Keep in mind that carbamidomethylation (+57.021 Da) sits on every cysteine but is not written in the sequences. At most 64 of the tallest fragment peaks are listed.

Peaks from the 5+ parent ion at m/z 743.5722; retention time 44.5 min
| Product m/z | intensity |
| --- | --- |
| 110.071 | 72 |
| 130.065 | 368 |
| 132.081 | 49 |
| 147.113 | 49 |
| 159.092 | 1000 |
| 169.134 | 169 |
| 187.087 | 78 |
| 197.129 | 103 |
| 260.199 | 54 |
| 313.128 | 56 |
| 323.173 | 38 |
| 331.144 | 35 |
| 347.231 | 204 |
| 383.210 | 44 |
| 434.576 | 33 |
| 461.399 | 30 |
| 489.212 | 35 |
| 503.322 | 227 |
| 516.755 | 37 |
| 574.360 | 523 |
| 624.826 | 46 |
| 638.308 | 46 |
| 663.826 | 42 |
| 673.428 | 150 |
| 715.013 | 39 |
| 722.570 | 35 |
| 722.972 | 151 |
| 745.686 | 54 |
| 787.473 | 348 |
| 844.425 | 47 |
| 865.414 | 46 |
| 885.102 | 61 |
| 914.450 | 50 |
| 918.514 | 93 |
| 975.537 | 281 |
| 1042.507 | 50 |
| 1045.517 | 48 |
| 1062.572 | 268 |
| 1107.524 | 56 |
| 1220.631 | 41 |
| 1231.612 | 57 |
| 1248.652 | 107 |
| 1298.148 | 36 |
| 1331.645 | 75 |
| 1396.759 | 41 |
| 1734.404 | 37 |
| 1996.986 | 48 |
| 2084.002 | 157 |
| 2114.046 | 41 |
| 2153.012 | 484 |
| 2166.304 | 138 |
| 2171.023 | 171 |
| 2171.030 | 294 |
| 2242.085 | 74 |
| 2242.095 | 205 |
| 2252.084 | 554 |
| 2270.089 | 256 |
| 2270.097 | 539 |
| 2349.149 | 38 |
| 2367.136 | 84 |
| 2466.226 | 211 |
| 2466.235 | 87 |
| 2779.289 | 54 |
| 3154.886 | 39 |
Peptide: no confident match
Neutral mass: 3712.825 Da

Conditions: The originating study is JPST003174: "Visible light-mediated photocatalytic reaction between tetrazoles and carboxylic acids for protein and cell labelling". The sample: material: aldolase protein. Proteolysis: trypsin. How were the ions fragmented? By HCD.